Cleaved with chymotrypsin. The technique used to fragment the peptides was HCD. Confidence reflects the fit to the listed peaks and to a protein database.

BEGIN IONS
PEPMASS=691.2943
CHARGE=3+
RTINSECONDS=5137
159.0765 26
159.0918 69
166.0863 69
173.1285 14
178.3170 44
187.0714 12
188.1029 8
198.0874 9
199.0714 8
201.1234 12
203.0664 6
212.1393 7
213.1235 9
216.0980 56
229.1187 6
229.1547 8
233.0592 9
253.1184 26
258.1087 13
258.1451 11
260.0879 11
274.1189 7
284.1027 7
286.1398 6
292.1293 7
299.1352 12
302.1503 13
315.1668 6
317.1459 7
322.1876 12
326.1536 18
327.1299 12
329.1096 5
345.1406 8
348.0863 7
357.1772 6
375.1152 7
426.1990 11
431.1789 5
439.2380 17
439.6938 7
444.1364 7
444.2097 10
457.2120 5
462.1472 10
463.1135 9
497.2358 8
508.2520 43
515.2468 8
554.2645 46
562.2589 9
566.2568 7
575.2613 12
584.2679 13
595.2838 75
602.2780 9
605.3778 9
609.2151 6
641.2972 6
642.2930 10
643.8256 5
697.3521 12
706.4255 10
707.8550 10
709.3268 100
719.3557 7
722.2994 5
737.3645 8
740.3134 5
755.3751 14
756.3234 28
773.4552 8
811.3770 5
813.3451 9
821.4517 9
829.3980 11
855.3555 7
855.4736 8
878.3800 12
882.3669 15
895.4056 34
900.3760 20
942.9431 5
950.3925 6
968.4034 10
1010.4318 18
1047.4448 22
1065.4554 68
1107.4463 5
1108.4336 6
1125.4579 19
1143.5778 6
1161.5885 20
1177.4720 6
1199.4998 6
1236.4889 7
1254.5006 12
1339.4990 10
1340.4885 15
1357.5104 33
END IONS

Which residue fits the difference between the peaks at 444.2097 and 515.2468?
Here the gap is 71.0371, a match for alanine (A) with its residue mass of 71.0371.

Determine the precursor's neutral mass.
2070.861 Da, the result of (m/z minus 1.00728) times 3.

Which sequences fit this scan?
SAVGEASICEDDWNSGERF
Estimated confidence: very strong, 99%

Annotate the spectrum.
y1	166.0863
y2	322.1876
y4	508.2520
y5	595.2838
y6	709.3268
y7	895.4056
y8	1010.4318
y9	1125.4579
y10	1254.5006
y11	1357.5104
b2	159.0765
b3	258.1451
b4	315.1668
b5	444.2097
b6	515.2468
b7	602.2780
b12	1177.4720
y7-NH3	878.3800
y7-NH3(2+)	439.6938
y9-H2O	1107.4463
y9-NH3	1108.4336
y10-H2O	1236.4889
y11-H2O	1339.4990
y11-NH3	1340.4885
b5-H2O	426.1990
b6-H2O	497.2358
b7-H2O	584.2679
b8-H2O	697.3521
internal SI-CO	173.1285
internal GE	187.0714
internal SI	201.1234
internal CE	233.0592
internal GEA	258.1087
internal VGE	286.1398
internal GEAS	345.1406
internal CED	348.0863
internal AVGE	357.1772
internal CEDD	463.1135
Imm-W	159.0918